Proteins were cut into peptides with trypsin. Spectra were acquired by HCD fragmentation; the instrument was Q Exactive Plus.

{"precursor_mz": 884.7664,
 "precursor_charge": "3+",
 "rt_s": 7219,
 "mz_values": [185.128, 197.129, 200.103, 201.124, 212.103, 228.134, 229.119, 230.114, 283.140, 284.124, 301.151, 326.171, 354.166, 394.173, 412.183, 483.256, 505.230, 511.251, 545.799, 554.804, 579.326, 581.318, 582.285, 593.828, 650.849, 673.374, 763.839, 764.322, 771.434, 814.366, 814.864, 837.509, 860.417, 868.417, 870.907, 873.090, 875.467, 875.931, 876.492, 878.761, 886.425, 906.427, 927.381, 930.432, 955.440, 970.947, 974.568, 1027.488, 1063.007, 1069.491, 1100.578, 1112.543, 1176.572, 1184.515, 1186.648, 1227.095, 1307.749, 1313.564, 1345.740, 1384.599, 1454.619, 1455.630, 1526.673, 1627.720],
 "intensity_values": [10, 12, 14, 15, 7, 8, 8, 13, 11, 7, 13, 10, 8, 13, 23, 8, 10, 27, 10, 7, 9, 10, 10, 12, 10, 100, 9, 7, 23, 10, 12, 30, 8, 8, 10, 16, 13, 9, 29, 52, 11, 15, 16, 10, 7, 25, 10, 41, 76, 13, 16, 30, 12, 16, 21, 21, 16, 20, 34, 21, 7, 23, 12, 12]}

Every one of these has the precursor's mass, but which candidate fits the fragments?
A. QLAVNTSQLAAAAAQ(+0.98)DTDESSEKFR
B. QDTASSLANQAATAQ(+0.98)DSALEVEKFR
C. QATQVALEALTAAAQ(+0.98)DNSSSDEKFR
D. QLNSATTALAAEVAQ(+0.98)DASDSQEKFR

C, i.e. QATQVALEALTAAAQ(+0.98)DNSSSDEKFR. Compare the matched b and y ions: 1 for A, 1 for B, 22 for C and 1 for D.

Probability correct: 0.99
Peak labels:
1063.007,y20^2
878.761,p-H2O^3
1027.488,y19^2
1112.543,y21^2
511.251,b5-NH3
970.947,y18^2
412.183,b4-NH3
1455.630,y13
1384.599,y12
1227.095,y23^2
1313.564,y11
1184.515,y10
906.427,y17^2
200.103,b2
230.114,int. TQ
1069.491,y9
301.151,b3
1627.720,y15
814.864,y15^2 13C
1526.673,y14
1176.572,y22^2
283.140,b3-H2O
814.366,y15^2
582.285,b6-NH3
870.907,y16^2
185.128,int. AL
763.839,y14^2
579.326,y4
228.134,int. QV
868.417,y7
212.103,int. TQ-H2O
955.440,y8
284.124,b3-NH3